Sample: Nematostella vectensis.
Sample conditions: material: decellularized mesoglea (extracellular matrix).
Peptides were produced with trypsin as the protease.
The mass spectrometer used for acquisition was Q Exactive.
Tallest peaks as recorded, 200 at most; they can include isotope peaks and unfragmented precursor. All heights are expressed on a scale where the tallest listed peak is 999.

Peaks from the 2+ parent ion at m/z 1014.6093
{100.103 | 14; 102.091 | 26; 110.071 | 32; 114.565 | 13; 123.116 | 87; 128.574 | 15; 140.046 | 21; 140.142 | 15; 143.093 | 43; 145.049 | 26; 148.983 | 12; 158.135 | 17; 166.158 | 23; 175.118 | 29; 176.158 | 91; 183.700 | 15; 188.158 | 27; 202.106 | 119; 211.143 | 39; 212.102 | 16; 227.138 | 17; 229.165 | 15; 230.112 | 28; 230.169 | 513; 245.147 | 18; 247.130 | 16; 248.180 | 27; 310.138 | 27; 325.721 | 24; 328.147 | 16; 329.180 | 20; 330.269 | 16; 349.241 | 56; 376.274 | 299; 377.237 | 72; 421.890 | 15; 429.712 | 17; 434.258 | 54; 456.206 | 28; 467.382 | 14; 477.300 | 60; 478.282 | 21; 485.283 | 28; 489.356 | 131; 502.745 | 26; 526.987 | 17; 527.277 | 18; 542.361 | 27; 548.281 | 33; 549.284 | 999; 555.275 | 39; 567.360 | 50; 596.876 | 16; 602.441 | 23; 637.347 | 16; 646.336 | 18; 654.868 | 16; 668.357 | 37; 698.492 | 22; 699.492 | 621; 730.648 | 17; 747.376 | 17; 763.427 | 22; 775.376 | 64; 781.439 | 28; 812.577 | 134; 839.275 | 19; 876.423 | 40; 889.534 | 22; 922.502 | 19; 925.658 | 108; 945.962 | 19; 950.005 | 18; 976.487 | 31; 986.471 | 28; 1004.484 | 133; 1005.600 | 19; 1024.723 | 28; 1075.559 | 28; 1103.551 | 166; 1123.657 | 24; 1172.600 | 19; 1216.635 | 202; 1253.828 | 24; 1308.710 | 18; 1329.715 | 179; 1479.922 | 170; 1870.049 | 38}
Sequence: [TMT6plex]-FGDPETQVLLPLLK[TMT6plex]
Reliability: high, 99%
Alternatives: nothing close
Chemical formula: C90[13C]8H160N18[15N]2O25 | Calculated mass: 2027.2073 Da | Share of listed intensity explained: 75% | Bonds covered: 13 of 13 | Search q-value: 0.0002 | From protein: Trifunctional purine biosynthetic protein adenosine-3 (NEMVEDRAFT_v1g114087, A7SD96) | Precursor neutral mass: 2027.204 Da | Residues the ladder does not order: none
Ions assigned: y1 (376.27), y2 (489.36), y3 (602.44), y4 (699.49), y5 (812.58), y6 (925.66), y7 (1024.72), y9 (1253.83), y11 (1479.92), b1 (377.24), b2 (434.26), b3 (549.28), b4 (646.34), b5 (775.38), b6 (876.42), b7 (1004.48), b8 (1103.55), b9 (1216.64), b10 (1329.72), b7-H2O (986.47), a1 (349.24), a7 (976.49), a8 (1075.56), parent-H2O²⁺ (1005.60), int. LP (211.14), int. TQ-H2O (212.10), int. TQ (230.11), int. PET-H2O (310.14), int. PET (328.15), int. TQV (329.18), int. PETQ (456.21), int. PETQV (555.28), int. PETQVL (668.36), whole tag (230.17)